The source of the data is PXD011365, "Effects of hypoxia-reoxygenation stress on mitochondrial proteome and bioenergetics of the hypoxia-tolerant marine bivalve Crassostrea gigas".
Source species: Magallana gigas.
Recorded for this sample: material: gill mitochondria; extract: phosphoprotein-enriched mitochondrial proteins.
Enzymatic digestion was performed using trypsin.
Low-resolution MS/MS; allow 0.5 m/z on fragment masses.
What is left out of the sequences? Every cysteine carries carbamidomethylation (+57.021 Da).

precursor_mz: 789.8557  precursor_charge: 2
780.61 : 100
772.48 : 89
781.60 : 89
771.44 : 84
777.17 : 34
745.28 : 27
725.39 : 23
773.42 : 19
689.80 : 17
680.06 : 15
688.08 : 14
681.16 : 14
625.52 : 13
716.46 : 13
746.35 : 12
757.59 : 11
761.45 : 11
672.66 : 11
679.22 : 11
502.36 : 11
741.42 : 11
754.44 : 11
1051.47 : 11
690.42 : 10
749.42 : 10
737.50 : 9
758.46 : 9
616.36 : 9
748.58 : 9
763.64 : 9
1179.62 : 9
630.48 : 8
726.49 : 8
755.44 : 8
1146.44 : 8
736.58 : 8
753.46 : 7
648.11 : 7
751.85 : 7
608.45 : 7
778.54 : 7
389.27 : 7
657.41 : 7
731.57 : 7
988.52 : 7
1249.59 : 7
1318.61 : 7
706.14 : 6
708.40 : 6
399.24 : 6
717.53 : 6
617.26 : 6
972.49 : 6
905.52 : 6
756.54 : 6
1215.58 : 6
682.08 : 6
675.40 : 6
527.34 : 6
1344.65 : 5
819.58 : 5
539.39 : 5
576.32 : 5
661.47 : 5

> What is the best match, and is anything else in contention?
TVENM[Oxidation]NEDQLQNK (0.99)

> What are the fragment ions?
389.27 [y3], 502.36 [y4], 630.48 [y5], 745.28 [y6], 988.52 [y8], 1249.59 [y10], 625.52 [y10++], 689.80 [y11++], 1318.61 [b11], 616.36 [y10-H2O++], 780.61 [precursor-H2O++], 746.35 [y6 M+1]

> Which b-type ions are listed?
b11.

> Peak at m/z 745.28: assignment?
Identity of m/z 745.28: y6 - the last 6 residues (DQLQNK), charge 1+.

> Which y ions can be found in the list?
y3, y4, y5, y6, y8, y10 and y11.